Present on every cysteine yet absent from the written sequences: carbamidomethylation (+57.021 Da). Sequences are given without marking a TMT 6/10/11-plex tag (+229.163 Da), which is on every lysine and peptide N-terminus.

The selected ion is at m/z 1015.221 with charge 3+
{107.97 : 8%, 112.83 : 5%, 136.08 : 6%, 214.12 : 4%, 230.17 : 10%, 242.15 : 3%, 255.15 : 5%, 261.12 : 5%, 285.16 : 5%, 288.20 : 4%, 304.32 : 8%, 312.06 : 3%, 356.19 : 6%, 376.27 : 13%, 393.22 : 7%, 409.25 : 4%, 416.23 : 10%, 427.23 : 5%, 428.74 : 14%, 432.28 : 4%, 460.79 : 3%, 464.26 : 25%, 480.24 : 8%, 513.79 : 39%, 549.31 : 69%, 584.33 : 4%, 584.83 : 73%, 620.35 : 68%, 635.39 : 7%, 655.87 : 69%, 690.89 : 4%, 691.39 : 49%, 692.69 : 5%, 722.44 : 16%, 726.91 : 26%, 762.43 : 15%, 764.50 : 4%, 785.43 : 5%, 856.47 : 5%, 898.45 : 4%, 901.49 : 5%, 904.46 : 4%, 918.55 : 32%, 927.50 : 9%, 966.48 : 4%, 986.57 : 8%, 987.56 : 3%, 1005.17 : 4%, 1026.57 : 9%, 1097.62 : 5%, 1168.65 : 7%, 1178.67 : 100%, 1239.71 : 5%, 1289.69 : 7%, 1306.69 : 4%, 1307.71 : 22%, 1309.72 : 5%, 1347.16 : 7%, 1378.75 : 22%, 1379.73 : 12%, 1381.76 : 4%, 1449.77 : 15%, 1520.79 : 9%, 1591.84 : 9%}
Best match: EAAAAAAAAVAAAAAAAAAAEPYPVSGTTK - 0.99
Elemental formula: C128[13C]8H221N33[15N]2O43; Calculated monoisotopic mass: 3042.6392 Da; Matched intensity: 33%; Bonds covered: 17 of 29; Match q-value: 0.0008; Species: Rattus norvegicus; Observed mass: 3042.641 Da
Assigned peaks: 136.08 immonium Y, 214.12 int. AAA, 230.17 whole tag, 242.15 int. AAV, 285.16 int. AAAA, 376.27 y1, 635.39 y4, 785.43 b7, 856.47 b8, 918.55 y7, 927.50 b9, 1026.57 b10, 1097.62 b11, 1168.65 b12, 1178.67 y9, 1239.71 b13, 1289.69 y10-H2O, 1307.71 y10, 1378.75 y11, 1381.76 b15, 1449.77 y12, 1520.79 y13, 1591.84 y14

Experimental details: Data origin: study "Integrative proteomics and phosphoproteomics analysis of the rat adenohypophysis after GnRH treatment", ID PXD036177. The origin of the sample is Rattus norvegicus. The study asks how gonadotropin-releasing hormone (GnRH) stimulation changes protein abundance and protein phosphorylation in the rat adenohypophysis, in relation to FSH synthesis and secretion. Male rats received a GnRH analog (gonadorelin) or served as negative controls, three pooled replicates per group. Samples were TMT-labelled, combined, fractionated by high-pH HPLC and analysed for the proteome and an IMAC-enriched phosphoproteome. The sample: material: adenohypophysis; multiplexed conditions: negative control and GnRH (gonadorelin) treated. Proteolysis was carried out with trypsin. MS instrument: Q Exactive HF | fragmentation: HCD.